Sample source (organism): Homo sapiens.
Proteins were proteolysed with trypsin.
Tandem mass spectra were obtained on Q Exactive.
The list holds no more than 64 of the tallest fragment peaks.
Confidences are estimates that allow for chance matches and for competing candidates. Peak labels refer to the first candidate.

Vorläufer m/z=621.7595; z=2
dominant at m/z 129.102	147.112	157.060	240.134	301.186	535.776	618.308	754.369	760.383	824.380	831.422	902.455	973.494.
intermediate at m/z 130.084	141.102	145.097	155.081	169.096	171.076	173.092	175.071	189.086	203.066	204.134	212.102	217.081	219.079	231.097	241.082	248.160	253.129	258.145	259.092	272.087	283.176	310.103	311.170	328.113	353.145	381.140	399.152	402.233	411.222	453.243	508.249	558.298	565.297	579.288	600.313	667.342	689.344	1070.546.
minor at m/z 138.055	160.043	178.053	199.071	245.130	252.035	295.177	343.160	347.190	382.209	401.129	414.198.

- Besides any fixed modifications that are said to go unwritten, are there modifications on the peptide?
  No, none.

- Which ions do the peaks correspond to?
  y1 +K: 147.112
y2 +G: 204.134
y3 +P: 301.186
y4 +T: 402.233
y5 +Y: 565.297
y8 +GSD: 824.380
b2 +SD: 203.066
y1-H2O: 129.102
y1-NH3: 130.084
y3-H2O: 283.176
b3-H2O: 272.087
b4-H2O: 401.129
a2: 175.071

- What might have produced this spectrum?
  SDSEGSDYTPGK, 99%

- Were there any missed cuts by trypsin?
  No missed sites.

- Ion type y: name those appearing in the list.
  y1, y2, y3, y4, y5 and y8.

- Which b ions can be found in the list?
  b2.